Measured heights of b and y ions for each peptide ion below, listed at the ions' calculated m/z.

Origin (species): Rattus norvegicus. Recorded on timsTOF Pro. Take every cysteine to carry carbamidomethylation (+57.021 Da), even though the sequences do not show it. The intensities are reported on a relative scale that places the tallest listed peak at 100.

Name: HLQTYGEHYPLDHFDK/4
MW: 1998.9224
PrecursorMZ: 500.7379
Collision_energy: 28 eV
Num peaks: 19
251.15 64 b2
379.21 32 b3
409.21 43 y3
436.22 81 y7++
480.26 45 b4
483.73 58 b8++
546.27 54 y4
565.26 20 b9++
586.28 61 y9++
661.29 28 y5
700.34 43 b6
727.84 39 b12++
760.84 65 y12++
774.38 24 y6
811.37 67 y13++
829.38 8 b7
871.43 100 y7
966.44 52 b8
1034.49 22 y8

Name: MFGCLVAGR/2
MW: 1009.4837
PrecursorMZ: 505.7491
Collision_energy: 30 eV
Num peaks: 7
303.18 32 y3
402.25 45 y4
496.17 31 b4
515.33 38 y5
675.36 45 y6
732.38 100 y7
879.45 23 y8

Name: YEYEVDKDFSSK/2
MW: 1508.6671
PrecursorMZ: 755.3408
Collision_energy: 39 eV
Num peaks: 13
293.11 94 b2
321.18 92 y3
456.18 13 b3
583.27 44 y5
585.22 54 b4
684.29 100 b5
711.37 100 y6
826.39 44 y7
925.46 90 y8
1042.44 66 b8
1054.51 31 y9
1217.57 65 y10
1346.61 15 y11

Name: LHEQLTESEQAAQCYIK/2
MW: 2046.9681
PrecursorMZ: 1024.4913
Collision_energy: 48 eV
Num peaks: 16
251.15 57 b2
260.20 66 y2
380.19 34 b3
508.25 46 b4
583.29 46 y4
621.34 100 b5
711.35 12 y5
722.38 39 b6
851.43 87 b7
853.42 42 y7
981.48 16 y8
1067.50 32 b9
1197.56 42 y10
1266.60 27 b11
1465.69 20 b13
1625.72 45 b14

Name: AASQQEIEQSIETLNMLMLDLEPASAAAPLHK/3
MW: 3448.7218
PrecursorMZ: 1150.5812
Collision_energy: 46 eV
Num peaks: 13
486.23 63 b5
494.31 41 y4
546.30 100 y11++
615.27 46 b6
636.38 20 y6
728.36 10 b7
782.41 43 y15++
857.40 54 b8
865.49 23 y9
962.54 39 y10
1185.57 9 b11
1418.24 52 y26++
1432.78 10 y14

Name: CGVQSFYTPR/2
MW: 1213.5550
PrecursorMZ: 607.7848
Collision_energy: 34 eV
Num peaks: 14
218.06 31 b2
272.17 23 y2
317.13 48 b3
373.22 71 y3
445.19 14 b4
536.28 29 y4
679.29 20 b6
683.35 43 y5
770.38 100 y6
842.35 10 b7
898.44 34 y7
943.40 4 b8
997.51 25 y8
1054.53 14 y9

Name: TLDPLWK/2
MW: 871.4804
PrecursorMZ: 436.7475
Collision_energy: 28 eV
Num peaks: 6
330.17 56 b3
333.19 72 y2
446.28 44 y3
543.33 100 y4
658.36 42 y5
771.44 34 y6

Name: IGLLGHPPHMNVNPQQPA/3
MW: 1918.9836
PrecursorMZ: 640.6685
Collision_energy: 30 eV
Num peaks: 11
591.36 88 b6
633.84 46 b12++
688.41 66 b7
690.86 59 b13++
739.39 51 b14++
785.47 35 b8
803.42 100 b15++
867.43 65 y8
867.45 22 b16++
998.47 13 y9
1266.68 37 b12

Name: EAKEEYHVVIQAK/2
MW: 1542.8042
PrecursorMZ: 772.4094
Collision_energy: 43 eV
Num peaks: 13
459.29 70 y4
558.36 69 y5
587.27 88 b5
657.43 60 y6
750.33 68 b6
794.49 55 y7
887.39 11 b7
957.55 54 y8
986.46 26 b8
1085.53 100 b9
1086.59 45 y9
1198.61 26 b10
1215.64 35 y10

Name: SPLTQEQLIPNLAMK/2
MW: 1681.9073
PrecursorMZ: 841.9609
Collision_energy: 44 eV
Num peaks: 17
278.15 22 y2
298.18 76 b3
349.19 42 y3
399.22 30 b4
527.28 40 b5
576.32 22 y5
656.33 48 b6
673.37 100 y6
784.38 33 b7
786.45 36 y7
897.47 25 b8
899.54 7 y8
1010.55 30 b9
1027.60 27 y9
1156.64 30 y10
1284.70 21 y11
1385.75 17 y12

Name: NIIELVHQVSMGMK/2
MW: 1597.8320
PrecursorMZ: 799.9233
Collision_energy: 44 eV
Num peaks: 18
228.13 47 b2
335.17 100 y3
341.22 58 b3
466.22 68 y4
470.26 65 b4
553.25 89 y5
583.34 80 b5
652.32 35 y6
682.41 31 b6
780.37 91 y7
819.47 25 b7
917.43 84 y8
947.53 55 b8
1016.50 72 y9
1046.60 61 b9
1129.59 51 y10
1258.63 28 y11
1371.71 42 y12

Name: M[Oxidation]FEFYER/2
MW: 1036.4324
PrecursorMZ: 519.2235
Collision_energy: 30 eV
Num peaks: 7
295.11 67 b2
304.16 64 y2
424.15 88 b3
467.22 48 y3
614.29 44 y4
743.34 100 y5
890.40 14 y6

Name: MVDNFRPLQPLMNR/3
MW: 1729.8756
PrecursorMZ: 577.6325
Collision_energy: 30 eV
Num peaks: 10
533.29 33 y4
562.82 41 y9++
630.34 17 y5
636.36 49 y10++
693.38 51 y11++
750.89 100 y12++
758.40 34 y6
800.42 46 y13++
871.48 57 y7
968.53 29 y8